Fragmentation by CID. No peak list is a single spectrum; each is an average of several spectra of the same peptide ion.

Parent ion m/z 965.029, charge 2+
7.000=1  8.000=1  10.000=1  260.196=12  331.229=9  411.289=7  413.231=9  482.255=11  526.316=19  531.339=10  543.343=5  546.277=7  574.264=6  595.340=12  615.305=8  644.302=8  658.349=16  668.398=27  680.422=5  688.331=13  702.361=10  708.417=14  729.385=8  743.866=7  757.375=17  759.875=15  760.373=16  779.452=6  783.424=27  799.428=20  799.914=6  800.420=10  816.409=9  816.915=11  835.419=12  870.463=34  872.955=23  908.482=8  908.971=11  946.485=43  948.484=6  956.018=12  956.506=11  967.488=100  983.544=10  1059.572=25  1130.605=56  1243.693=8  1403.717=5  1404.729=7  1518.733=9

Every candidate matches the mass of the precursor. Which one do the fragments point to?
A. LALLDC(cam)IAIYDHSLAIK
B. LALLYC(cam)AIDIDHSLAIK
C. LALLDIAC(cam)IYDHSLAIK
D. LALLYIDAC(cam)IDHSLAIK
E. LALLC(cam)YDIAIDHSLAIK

A

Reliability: firm
Fragment ions:
| m/z | ion |
|---|---|
| 260.196 | y2 |
| 331.229 | y3 |
| 411.289 | b4 |
| 413.231 | internal ALLD |
| 526.316 | b5 |
| 531.339 | y5 |
| 668.398 | y6 |
| 702.361 | y12(2+) |
| 759.875 | y13(2+) |
| 760.373 | y13(2+) isotope |
| 783.424 | y7 |
| 799.428 | b7 |
| 799.914 | b14(2+) |
| 800.420 | b14(2+) isotope |
| 816.409 | y14(2+) |
| 816.915 | y14(2+) isotope |
| 835.419 | b15(2+) |
| 870.463 | b8 |
| 872.955 | y15(2+) |
| 908.482 | y16(2+) |
| 908.971 | y16(2+) isotope |
| 946.485 | y8 |
| 956.018 | precursor-H2O(2+) |
| 956.506 | precursor-NH3(2+) |
| 983.544 | b9 |
| 1059.572 | y9 |
| 1130.605 | y10 |
| 1243.693 | y11 |
| 1403.717 | y12 |
| 1404.729 | y12 isotope |
| 1518.733 | y13 |